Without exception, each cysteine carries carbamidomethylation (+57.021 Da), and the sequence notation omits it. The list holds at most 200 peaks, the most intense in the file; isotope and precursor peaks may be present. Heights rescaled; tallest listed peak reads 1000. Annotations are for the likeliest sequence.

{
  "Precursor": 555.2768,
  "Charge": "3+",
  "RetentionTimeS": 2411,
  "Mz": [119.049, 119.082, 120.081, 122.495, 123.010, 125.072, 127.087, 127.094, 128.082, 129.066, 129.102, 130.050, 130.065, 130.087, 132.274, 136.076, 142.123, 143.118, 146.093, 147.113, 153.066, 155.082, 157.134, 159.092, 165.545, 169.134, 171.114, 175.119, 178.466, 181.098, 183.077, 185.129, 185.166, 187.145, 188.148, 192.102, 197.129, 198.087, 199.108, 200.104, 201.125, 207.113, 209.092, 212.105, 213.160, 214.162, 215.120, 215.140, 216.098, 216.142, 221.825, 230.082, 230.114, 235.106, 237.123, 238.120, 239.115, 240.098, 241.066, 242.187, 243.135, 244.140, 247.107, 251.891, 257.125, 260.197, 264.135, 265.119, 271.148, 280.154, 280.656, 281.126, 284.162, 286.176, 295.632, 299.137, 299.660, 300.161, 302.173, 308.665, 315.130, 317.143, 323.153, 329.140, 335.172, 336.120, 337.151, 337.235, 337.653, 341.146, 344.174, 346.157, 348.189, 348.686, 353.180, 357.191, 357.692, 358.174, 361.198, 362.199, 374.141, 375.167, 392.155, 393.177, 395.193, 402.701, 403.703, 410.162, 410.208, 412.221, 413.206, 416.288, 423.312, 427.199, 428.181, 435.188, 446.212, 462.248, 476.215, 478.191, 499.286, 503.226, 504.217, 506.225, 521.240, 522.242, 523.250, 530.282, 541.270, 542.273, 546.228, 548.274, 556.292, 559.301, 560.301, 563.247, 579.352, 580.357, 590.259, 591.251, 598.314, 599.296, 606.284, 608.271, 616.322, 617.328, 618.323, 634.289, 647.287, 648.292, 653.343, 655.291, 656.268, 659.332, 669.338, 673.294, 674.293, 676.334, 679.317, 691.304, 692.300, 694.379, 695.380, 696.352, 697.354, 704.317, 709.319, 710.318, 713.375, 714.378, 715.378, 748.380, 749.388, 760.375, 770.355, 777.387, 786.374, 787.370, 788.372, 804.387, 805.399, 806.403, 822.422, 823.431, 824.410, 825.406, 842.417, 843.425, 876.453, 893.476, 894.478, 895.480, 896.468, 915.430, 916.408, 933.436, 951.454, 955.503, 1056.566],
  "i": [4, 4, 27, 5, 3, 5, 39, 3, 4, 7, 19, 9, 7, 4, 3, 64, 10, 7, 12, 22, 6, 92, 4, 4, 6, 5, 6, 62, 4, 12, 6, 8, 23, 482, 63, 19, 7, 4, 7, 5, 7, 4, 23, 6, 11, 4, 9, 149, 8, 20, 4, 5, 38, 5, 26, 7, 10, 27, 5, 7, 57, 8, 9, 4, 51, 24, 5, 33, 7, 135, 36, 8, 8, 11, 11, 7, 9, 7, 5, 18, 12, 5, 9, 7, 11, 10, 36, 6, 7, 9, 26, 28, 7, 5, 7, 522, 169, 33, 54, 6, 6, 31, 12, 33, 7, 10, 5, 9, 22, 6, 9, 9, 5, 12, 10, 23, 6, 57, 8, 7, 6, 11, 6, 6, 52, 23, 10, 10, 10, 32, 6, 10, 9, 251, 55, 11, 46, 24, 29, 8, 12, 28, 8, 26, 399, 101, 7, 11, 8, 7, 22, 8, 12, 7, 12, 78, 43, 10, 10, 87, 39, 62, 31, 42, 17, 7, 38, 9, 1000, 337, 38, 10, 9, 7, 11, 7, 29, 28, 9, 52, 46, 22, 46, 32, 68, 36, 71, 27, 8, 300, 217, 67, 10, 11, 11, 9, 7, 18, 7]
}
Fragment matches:
m/z 127.087: internal-PG-CO
m/z 136.076: immonium Y
m/z 155.082: internal-PG
m/z 159.092: immonium W
m/z 171.114: internal-PT-CO
m/z 175.119: y1
m/z 181.098: internal-PT-H2O
m/z 187.145: internal-TL-CO
m/z 188.148: internal-TL-CO iso1
m/z 197.129: internal-TL-H2O
m/z 198.087: internal-QS-H2O
m/z 199.108: internal-PT
m/z 212.105: internal-TQ-H2O
m/z 215.140: internal-TL
m/z 216.098: internal-QS
m/z 216.142: internal-TL iso1
m/z 230.114: internal-TQ
m/z 237.123: a2
m/z 243.135: internal-LE
m/z 244.140: internal-LE iso1
m/z 247.107: b2-H2O
m/z 257.125: internal-QQ
m/z 265.119: b2
m/z 271.148: y4-H2O++
m/z 280.154: y4++
m/z 280.656: y4++ iso1
m/z 284.162: internal-STL-H2O
m/z 299.660: y5-H2O++
m/z 300.161: y5-H2O++ iso1
m/z 302.173: internal-STL
m/z 308.665: y5++
m/z 344.174: y2-NH3
m/z 348.189: y6-H2O++
m/z 353.180: internal-PGPT
m/z 357.191: y6++
m/z 357.692: y6++ iso1
m/z 358.174: internal-TQQ
m/z 361.198: y2
m/z 362.199: y2 iso1
m/z 375.167: b3-H2O
m/z 393.177: b3
m/z 462.248: y3
m/z 503.226: b4-H2O
m/z 521.240: b4
m/z 522.242: b4 iso1
m/z 523.250: b4 iso2
m/z 542.273: y4-NH3
m/z 559.301: y4
m/z 560.301: y4 iso1
m/z 590.259: b5-H2O
m/z 598.314: y5-H2O
m/z 599.296: y5-NH3
m/z 608.271: b5
m/z 616.322: y5
m/z 617.328: y5 iso1
m/z 691.304: b6-H2O
m/z 696.352: y6-NH3
m/z 697.354: y6-NH3 iso1
m/z 709.319: b6
m/z 710.318: b6 iso1
m/z 713.375: y6
m/z 714.378: y6 iso1
m/z 715.378: y6 iso2
m/z 804.387: b7-H2O
m/z 824.410: y7-H2O
m/z 825.406: y7-H2O iso1
m/z 842.417: y7
m/z 843.425: y7 iso1
m/z 933.436: b8-H2O
m/z 955.503: y8
Putative IDs:
- YTQQSTLEPGPTWR, 99%
Formula: C74H110N20O24; Theoretical neutral mass: 1662.8002 Da; Error: +5.0 ppm; Share of listed intensity explained: 71%; Source protein: Transmembrane protein 184B (TMEM184B, Q9Y519); Residues: 364-377; Precursor neutral mass: 1662.809 Da; Stretches of unproven order: Y1-T2

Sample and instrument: Source species: Homo sapiens. The method of fragmentation was HCD.